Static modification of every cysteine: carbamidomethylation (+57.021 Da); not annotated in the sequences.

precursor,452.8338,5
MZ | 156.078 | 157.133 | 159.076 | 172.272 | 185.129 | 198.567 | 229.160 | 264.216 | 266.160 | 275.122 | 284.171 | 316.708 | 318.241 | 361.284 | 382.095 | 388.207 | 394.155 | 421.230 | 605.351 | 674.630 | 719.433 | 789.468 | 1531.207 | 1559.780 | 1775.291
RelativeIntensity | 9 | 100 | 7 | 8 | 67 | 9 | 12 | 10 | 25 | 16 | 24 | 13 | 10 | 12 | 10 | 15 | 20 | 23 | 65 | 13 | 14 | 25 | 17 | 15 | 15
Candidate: M[+15.9949]TDQLHETLDSALALALHHK
Match confidence: 30%
Not ruled out: M[+15.9949]TDQLHETLDSAIALALHHK - 30%; none of these - 40%
These differ only by I and L, which have the same mass.
Peak identities, assuming the first: {"y2-18": 266.160, "y2": 284.171, "int. LHH": 388.207, "y3": 421.230, "y5": 605.351, "y7": 789.468}

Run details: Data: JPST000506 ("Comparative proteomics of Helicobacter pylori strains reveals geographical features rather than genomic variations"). Sample conditions: organism: Helicobacter pylori. Digestion enzyme: trypsin.